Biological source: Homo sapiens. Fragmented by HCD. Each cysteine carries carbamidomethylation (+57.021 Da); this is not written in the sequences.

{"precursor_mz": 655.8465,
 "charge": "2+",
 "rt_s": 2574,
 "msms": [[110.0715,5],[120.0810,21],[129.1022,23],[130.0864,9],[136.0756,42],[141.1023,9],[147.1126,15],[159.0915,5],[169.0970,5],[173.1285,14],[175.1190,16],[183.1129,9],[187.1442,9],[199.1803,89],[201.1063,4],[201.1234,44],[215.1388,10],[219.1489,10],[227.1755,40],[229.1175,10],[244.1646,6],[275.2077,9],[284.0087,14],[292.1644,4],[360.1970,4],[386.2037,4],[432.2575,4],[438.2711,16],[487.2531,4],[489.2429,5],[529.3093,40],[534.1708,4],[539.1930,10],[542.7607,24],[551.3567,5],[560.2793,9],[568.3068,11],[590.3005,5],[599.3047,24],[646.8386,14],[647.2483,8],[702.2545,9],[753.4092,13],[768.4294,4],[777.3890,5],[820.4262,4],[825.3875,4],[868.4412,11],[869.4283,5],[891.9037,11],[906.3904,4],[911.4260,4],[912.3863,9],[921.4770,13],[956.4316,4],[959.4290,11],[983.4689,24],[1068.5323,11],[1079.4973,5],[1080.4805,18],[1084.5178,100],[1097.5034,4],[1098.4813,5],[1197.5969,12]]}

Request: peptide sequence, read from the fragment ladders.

Precursor (2+) at m/z 655.8465: neutral mass 1309.678 Da.

y series, reading in from the C-terminus, initial value water plus a proton (19.018):
y1 147.1126: +128.0948 = K
y2 275.2077: +128.0951 = K
y3 438.2711: +163.0634 = Y
y4 551.3567: +113.0856 = L/I
y6 753.4092: +202.0525 = a gap that could be D + S
y7 868.4412: +115.0320 = D
y8 983.4689: +115.0277 = D
y9 1084.5178: +101.0489 = T
y10 1197.5969: +113.0791 = L/I
From the last y ion to the intact peptide (MH+): 113.09 = L/I

What the steps support is LLTDD<202.0525>LYKK; they leave the rest open. L stands for leucine or isoleucine, which have the same mass.

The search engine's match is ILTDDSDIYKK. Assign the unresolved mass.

202.0525 Da is SD, whose residues add up to 202.059.
The whole peptide comes to 1309.677 Da, against 1309.678 measured.

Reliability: secure, 99%
What each peak is: 147.1126 y1, 275.2077 y2, 438.2711 y3, 551.3567 y4, 753.4092 y6, 868.4412 y7, 983.4689 y8, 1084.5178 y9, 542.7607 y9^2+, 1197.5969 y10, 599.3047 y10^2+, 227.1755 b2, 129.1022 y1-H2O, 130.0864 y1-NH3, 590.3005 y10-H2O^2+, 199.1803 a2, 646.8386 prec-H2O^2+, 187.1442 int(LT-CO), 201.1234 int(DI-CO), 215.1388 int(LT), 229.1175 int(DI), 292.1644 int(YK), 136.0756 immonium Y